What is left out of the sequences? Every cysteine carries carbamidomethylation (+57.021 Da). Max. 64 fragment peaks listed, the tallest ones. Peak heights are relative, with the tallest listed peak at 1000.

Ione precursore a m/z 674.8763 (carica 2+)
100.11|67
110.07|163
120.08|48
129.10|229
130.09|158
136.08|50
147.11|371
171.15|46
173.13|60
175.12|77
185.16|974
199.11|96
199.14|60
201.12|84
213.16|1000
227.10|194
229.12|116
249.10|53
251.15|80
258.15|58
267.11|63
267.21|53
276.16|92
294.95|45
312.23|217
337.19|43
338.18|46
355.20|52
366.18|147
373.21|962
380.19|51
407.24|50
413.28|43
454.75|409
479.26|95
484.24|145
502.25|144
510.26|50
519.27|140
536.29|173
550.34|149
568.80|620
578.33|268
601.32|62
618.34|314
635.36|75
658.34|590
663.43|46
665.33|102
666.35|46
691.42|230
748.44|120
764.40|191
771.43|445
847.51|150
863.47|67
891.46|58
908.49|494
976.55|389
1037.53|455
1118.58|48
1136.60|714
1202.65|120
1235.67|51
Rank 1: IVVEHLGVEPEK [0.99]
Mods: none | Calculated monoisotopic mass: 1347.7398 Da | Explained intensity: 91% | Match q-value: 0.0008 | Residues the ladder does not order: none
Labelled peaks: {"147.11": "y(1)", "276.16": "y(2)", "373.21": "y(3)", "502.25": "y(4)", "601.32": "y(5)", "658.34": "y(6)", "771.43": "y(7)", "908.49": "y(8)", "454.75": "y(8)(2+)", "1037.53": "y(9)", "519.27": "y(9)(2+)", "1136.60": "y(10)", "568.80": "y(10)(2+)", "1235.67": "y(11)", "618.34": "y(11)(2+)", "213.16": "b(2)", "312.23": "b(3)", "578.33": "b(5)", "691.42": "b(6)", "748.44": "b(7)", "847.51": "b(8)", "976.55": "b(9)", "1202.65": "b(11)", "129.10": "y(1)-H2O", "130.09": "y(1)-NH3", "258.15": "y(2)-H2O", "355.20": "y(3)-H2O", "484.24": "y(4)-H2O", "891.46": "y(8)-NH3", "510.26": "y(9)-H2O(2+)", "1118.58": "y(10)-H2O", "185.16": "a(2)", "550.34": "a(5)", "663.43": "a(6)", "171.15": "VV-CO internal", "199.11": "EP-CO internal", "199.14": "VV internal", "201.12": "VE-CO internal", "227.10": "EP internal", "229.12": "VE internal", "249.10": "EH-H2O internal", "251.15": "HL internal", "267.11": "EH internal", "366.18": "VEH internal", "380.19": "EHL internal", "407.24": "HLGV internal", "479.26": "VEHL internal", "110.07": "imm H"}

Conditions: Peptides were produced with trypsin as the protease. Source instrument: Orbitrap Fusion Lumos.